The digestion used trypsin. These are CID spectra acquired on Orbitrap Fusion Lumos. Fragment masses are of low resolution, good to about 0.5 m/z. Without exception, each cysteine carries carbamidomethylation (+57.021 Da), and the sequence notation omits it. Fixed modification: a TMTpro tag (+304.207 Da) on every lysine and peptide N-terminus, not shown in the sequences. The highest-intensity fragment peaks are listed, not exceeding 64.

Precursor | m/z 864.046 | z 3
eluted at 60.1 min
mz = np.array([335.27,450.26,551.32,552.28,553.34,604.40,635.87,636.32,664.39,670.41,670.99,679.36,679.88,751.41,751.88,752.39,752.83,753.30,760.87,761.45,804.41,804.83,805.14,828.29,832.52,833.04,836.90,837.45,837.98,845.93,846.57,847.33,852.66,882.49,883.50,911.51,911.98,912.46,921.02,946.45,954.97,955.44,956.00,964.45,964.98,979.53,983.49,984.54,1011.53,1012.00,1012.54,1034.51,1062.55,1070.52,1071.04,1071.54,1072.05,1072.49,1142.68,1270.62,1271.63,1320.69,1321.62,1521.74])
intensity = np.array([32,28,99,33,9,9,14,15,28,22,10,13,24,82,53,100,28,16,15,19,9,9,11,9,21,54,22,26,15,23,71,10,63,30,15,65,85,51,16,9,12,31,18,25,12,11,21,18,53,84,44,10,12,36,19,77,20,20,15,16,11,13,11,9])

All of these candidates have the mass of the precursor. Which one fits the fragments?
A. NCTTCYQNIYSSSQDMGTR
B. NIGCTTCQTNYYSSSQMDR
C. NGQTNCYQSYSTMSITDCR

NGQTNCYQSYSTMSITDCR, choice C.

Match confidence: very strong
Fragment ions: 335.27: y2; 450.26: y3; 551.32: y4; 552.28: y4 M+1; 604.40: b3; 635.87: b8++; 664.39: y5; 670.41: b9-H2O++; 679.36: b9++; 751.41: y6; 751.88: b10-H2O++; 760.87: b10++; 804.41: b11++; 845.93: b12-H2O++; 882.49: y7; 883.50: y7 M+1; 911.51: b13-H2O++; 954.97: b14-H2O++; 979.53: b6; 983.49: y8; 1011.53: b15-H2O++; 1070.52: y9; 1071.04: b16++; 1142.68: b7; 1270.62: b8; 1271.63: b8 M+1; 1320.69: y11; 1321.62: y11 M+1